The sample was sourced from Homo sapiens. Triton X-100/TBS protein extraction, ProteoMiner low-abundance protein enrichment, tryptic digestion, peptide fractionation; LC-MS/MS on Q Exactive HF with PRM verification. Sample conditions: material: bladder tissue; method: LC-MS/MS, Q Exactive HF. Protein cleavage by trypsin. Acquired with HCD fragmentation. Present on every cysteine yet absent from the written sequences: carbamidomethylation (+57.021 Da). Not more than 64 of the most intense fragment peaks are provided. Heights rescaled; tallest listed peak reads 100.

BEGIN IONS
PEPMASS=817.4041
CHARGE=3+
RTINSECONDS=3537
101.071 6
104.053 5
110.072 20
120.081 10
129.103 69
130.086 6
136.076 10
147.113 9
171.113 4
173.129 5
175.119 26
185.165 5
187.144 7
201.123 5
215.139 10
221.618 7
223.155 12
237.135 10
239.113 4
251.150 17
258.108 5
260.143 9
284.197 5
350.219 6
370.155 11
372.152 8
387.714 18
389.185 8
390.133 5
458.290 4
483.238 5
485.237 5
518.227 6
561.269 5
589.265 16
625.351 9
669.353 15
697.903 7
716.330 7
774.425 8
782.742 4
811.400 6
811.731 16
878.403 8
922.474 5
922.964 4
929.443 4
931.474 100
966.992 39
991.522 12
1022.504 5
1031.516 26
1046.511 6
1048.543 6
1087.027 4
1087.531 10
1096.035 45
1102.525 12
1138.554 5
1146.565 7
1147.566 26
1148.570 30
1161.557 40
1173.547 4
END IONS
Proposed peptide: KMQ(deam)EAPESATVIFAGDTNLRDR (0.90)
Modified residues: deamidation on Q3 | Calculated monoisotopic mass: 2449.1907 Da | Error: -0.1 ppm | Matched intensity: 54% | Bond coverage: 8 of 21 | Taxon: Homo sapiens | Residues the ladder does not order: P6-V11, I12-D16, T17-D21
Identified fragments: 931.474 [y17 2+]; 1096.035 [y20 2+]; 1161.557 [y21 2+]; 966.992 [y18 2+]; 1031.516 [y19 2+]; 175.119 [y1]; 387.714 [y6 2+]; 589.265 [b5]; 811.731 [precursor-NH3 3+]; 120.081 [F immonium]; 1087.531 [y20-NH3 2+]; 260.143 [b2]; 774.425 [y6]; 389.185 [b3]; 1146.565 [y10-H2O]; 811.400 [precursor-H2O 3+]; 518.227 [b4]; 1138.554 [b21 2+]; 201.123 [int(TV)]; 922.474 [y17-H2O 2+]; 1022.504 [y19-H2O 2+]; 104.053 [M immonium]; 173.129 [int(TV-CO)]; 390.133 [int(MQ(deam)E)]; 561.269 [a5]; 1087.027 [y20-H2O 2+]; 922.964 [y17-NH3 2+]; 929.443 [y8-NH3]; 1173.547 [b11]